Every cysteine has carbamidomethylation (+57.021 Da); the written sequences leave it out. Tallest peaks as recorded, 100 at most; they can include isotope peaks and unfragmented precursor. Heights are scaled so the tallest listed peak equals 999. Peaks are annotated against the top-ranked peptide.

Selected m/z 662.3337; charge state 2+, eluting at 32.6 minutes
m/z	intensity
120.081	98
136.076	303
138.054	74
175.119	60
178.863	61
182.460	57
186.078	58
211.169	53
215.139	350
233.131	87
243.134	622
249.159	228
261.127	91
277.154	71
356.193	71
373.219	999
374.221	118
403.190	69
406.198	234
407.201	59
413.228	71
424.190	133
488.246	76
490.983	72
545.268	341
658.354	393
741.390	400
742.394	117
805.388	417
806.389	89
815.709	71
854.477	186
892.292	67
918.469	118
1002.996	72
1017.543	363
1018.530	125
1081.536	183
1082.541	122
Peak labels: 136.076 is immonium Y, 175.119 is y1, 215.139 is a2, 233.131 is internal IM(+15.99)-CO, 243.134 is b2, 249.159 is internal YI-CO, 261.127 is internal IM(+15.99), 277.154 is internal YI, 356.193 is y3-NH3, 373.219 is y3, 374.221 is y3 13C, 406.198 is b3, 407.201 is b3 13C, 424.190 is internal YIM(+15.99), 488.246 is y4, 545.268 is y5, 658.354 is y6, 741.390 is y7-CH4SO, 742.394 is y7-CH4SO 13C, 805.388 is y7, 806.389 is y7 13C, 854.477 is y8-CH4SO, 918.469 is y8, 1081.536 is y9, 1082.541 is y9 13C
Proposed sequence: IEYIM(+15.99)IGDPTR
Confidence in the match: confident, 99%
Molecular formula: C58H94N14O19S; Monoisotopic mass: 1322.6540 Da; Precursor mass error: -0.9 ppm; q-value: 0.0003

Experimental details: Digestion of the proteins employed trypsin. Which instrument and fragmentation? Q Exactive HF and HCD.